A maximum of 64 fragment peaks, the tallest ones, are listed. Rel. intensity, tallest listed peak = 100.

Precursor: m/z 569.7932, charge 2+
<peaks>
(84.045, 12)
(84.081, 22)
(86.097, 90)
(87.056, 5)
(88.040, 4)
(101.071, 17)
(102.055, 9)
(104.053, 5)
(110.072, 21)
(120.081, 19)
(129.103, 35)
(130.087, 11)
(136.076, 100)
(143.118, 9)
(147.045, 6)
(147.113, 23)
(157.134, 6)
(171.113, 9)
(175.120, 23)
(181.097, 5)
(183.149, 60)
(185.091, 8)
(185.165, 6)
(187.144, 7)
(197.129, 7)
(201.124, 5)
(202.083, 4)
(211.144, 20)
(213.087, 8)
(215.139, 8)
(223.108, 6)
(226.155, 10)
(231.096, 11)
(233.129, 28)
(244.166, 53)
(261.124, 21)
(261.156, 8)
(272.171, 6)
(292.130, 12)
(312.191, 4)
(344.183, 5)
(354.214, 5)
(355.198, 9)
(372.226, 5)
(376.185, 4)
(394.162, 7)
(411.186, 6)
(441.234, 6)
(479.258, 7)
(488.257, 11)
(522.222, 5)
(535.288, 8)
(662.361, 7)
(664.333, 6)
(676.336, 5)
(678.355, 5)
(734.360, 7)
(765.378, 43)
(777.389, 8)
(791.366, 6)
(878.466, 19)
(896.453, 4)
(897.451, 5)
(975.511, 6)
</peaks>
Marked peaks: 84.045 -> Imm-E-H2O, 84.081 -> Imm-K-NH3, 86.097 -> Imm-L/I, 101.071 -> Imm-Q, 102.055 -> Imm-E, 129.103 -> y1-H2O, 130.087 -> y1-NH3, 136.076 -> Imm-Y, 147.113 -> y1, 183.149 -> PI-CO internal, 187.144 -> IT-CO internal, 197.129 -> IT-H2O internal, 211.144 -> PI internal, 213.087 -> TE-H2O internal, 215.139 -> IT internal, 226.155 -> y2-H2O, 231.096 -> TE internal, 233.129 -> a2, 244.166 -> y2, 261.124 -> b2, 292.130 -> YQ internal, 312.191 -> PIT internal, 344.183 -> ITE internal, 354.214 -> y3-H2O, 355.198 -> y3-NH3, 372.226 -> y3, 394.162 -> TEY internal, 441.234 -> PITE internal, 479.258 -> y8-H2O²⁺, 488.257 -> y8²⁺, 522.222 -> TEYQ internal, 535.288 -> y4, 664.333 -> y5, 765.378 -> y6, 878.466 -> y7, 975.511 -> y8
Best candidate: YPITEYQPK (99%)
Formula: C54H79N11O16 | Error: +1.1 ppm | Intensity explained: 77% | Backbone bonds with an ion: 8 of 8 | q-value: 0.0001 | Stretches of unproven order: none

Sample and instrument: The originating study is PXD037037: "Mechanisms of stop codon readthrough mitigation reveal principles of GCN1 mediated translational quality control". Species listed for the study: Caenorhabditis elegans and Homo sapiens. Cleavage enzyme: trypsin. Instrument: Q Exactive HF, HCD.